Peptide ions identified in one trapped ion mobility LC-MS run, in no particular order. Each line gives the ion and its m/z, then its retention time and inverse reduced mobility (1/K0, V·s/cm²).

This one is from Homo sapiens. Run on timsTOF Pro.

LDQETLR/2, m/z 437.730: 24.0 min, 1/K0 0.796
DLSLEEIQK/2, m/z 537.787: 50.9 min, 1/K0 0.885
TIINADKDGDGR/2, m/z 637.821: 19.8 min, 1/K0 0.942
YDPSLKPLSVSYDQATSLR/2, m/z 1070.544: 62.5 min, 1/K0 1.203
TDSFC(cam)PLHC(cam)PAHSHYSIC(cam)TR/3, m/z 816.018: 39.1 min, 1/K0 0.967
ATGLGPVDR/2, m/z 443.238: 27.4 min, 1/K0 0.785
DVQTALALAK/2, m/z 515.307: 50.9 min, 1/K0 0.891
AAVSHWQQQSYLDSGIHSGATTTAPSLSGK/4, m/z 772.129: 51.1 min, 1/K0 1.019
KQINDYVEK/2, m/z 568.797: 22.0 min, 1/K0 0.892
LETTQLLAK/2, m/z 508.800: 42.1 min, 1/K0 0.843
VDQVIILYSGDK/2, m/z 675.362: 58.4 min, 1/K0 0.957
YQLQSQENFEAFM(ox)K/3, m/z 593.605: 54.9 min, 1/K0 0.872
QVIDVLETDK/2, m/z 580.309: 50.5 min, 1/K0 0.894
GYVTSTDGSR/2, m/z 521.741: 17.4 min, 1/K0 0.840
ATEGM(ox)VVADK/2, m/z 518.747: 16.6 min, 1/K0 0.835
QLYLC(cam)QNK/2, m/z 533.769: 29.1 min, 1/K0 0.863
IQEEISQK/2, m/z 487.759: 26.2 min, 1/K0 0.838
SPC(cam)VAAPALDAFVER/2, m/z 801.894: 71.0 min, 1/K0 1.040
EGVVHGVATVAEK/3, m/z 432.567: 29.0 min, 1/K0 0.806
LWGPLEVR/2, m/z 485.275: 61.7 min, 1/K0 0.830
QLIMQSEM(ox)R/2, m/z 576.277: 30.2 min, 1/K0 0.886
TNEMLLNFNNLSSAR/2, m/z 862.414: 71.5 min, 1/K0 1.072
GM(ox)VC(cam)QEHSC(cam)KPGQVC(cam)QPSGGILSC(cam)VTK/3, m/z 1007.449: 41.9 min, 1/K0 1.067
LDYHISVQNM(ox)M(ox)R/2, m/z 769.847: 38.0 min, 1/K0 1.026
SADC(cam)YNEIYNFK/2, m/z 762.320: 53.6 min, 1/K0 1.003
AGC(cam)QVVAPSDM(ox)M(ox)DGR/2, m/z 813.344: 27.6 min, 1/K0 1.030
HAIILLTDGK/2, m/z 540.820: 41.2 min, 1/K0 0.890
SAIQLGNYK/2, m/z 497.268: 36.8 min, 1/K0 0.835
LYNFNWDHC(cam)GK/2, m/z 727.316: 46.8 min, 1/K0 1.002
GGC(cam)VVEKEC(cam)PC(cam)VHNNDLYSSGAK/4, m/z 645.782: 33.9 min, 1/K0 0.927
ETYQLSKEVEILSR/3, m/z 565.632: 59.2 min, 1/K0 0.884
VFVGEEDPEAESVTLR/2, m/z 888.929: 58.2 min, 1/K0 1.097
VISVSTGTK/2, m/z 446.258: 17.5 min, 1/K0 0.785
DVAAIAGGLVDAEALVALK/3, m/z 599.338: 103.6 min, 1/K0 0.890
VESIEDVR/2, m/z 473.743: 31.1 min, 1/K0 0.824
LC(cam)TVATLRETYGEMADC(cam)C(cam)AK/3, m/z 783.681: 57.7 min, 1/K0 0.930
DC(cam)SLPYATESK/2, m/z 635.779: 37.7 min, 1/K0 0.895
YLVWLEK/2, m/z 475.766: 61.1 min, 1/K0 0.803
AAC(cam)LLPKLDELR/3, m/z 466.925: 61.0 min, 1/K0 0.814
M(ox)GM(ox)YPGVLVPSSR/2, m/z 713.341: 48.2 min, 1/K0 0.967
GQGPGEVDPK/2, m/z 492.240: 17.6 min, 1/K0 0.816
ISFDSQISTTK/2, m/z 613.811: 43.8 min, 1/K0 0.918
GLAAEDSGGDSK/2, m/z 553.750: 13.5 min, 1/K0 0.839
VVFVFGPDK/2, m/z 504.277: 59.5 min, 1/K0 0.842
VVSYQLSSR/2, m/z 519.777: 31.4 min, 1/K0 0.839
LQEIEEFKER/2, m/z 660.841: 36.4 min, 1/K0 0.986
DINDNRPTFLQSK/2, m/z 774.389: 41.8 min, 1/K0 1.031
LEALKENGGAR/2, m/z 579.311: 18.4 min, 1/K0 0.890
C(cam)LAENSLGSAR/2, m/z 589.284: 29.4 min, 1/K0 0.900
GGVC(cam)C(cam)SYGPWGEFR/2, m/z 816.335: 61.1 min, 1/K0 1.028
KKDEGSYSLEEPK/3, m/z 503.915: 21.3 min, 1/K0 0.771
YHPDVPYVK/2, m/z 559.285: 36.1 min, 1/K0 0.920
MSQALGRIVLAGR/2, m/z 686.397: 65.1 min, 1/K0 0.980
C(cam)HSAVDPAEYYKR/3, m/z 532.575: 29.5 min, 1/K0 0.820
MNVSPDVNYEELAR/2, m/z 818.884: 58.4 min, 1/K0 1.040
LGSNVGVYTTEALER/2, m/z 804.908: 54.8 min, 1/K0 1.056
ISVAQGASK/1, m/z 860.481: 16.9 min, 1/K0 1.193
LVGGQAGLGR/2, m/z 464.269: 27.5 min, 1/K0 0.798
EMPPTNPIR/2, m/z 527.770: 35.5 min, 1/K0 0.848
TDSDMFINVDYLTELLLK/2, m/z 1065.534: 111.9 min, 1/K0 1.217
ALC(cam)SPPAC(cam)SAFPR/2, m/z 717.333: 45.5 min, 1/K0 0.985
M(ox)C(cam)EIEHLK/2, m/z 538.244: 18.6 min, 1/K0 0.862
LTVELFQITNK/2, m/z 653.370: 71.3 min, 1/K0 0.973
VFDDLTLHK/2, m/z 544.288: 43.9 min, 1/K0 0.877
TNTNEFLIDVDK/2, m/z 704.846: 58.6 min, 1/K0 0.967
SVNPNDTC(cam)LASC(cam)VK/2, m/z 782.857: 39.0 min, 1/K0 1.016
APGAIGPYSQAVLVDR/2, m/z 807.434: 58.8 min, 1/K0 1.057
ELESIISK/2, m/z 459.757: 41.2 min, 1/K0 0.812
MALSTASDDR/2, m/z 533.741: 26.0 min, 1/K0 0.857
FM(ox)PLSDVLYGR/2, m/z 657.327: 69.2 min, 1/K0 0.972